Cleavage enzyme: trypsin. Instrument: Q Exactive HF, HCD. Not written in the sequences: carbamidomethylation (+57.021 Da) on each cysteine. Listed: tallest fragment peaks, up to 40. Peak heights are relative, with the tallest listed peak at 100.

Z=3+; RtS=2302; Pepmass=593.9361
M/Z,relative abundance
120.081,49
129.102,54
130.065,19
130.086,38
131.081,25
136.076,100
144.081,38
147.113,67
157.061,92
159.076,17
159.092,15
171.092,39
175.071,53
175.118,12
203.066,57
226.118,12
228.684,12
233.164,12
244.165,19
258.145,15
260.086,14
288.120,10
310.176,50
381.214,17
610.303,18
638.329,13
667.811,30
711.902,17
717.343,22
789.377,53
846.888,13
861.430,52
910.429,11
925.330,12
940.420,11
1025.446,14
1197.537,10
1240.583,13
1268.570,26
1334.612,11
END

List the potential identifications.
SDGSVDFYRDWAAYK (99%)

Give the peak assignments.
120.08 imm(F) | 129.10 y1-H2O | 130.09 y1-NH3 | 136.08 imm(Y) | 147.11 y1 | 159.09 imm(W) | 175.07 a2 | 203.07 b2 | 260.09 b3 | 310.18 y2 | 381.21 y3 | 610.30 y9^2 | 638.33 y5 | 667.81 y10^2 | 717.34 y11^2 | 789.38 y13^2 | 846.89 y14^2 | 1334.61 y10

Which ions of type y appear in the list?
y1, y2, y3, y5, y9, y10, y11, y13 and y14.

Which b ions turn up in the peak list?
b2 and b3.